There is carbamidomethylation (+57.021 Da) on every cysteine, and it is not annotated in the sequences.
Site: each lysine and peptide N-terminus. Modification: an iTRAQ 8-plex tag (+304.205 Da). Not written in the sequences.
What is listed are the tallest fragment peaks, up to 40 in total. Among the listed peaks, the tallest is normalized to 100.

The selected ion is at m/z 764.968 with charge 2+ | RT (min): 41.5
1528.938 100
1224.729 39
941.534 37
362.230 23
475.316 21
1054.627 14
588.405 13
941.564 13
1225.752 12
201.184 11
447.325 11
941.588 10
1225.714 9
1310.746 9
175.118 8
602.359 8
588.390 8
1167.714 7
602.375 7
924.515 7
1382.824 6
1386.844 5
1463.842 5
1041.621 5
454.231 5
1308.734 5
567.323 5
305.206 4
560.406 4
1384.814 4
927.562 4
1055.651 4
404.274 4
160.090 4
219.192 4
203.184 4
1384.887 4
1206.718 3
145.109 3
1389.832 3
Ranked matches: {"GIIPLENLSIR": 0.99}
Mods: only the fixed ones; Backbone bonds with an ion: 6 of 10; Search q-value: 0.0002
Peak identities:
y(1): 175.12
b(1): 362.23
a(2): 447.33
internal PLEN: 454.23
b(2): 475.32
a(3): 560.41
b(3): 588.41
y(5): 602.36
y(8)-NH3: 924.52
y(8): 941.53
b(7): 1041.62
y(9): 1054.63
y(10): 1167.71
b(9)-NH3: 1224.73
parent: 1528.94

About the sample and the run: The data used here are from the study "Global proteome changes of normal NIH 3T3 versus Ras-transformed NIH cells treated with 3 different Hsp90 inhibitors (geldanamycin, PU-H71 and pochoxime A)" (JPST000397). Organism of origin: Mus musculus. Conditions of this sample: material: cultured fibroblast cells; time: 24 h treatment; medium: DMEM with 10% fetal bovine serum; mixed in run: normal NIH-3T3 and Ras-transformed NIH-3T3 cells treated with vehicle (DMSO), geldanamycin, PU-H71 or pochoxime A. Protease: trypsin. Run on TripleTOF 5600.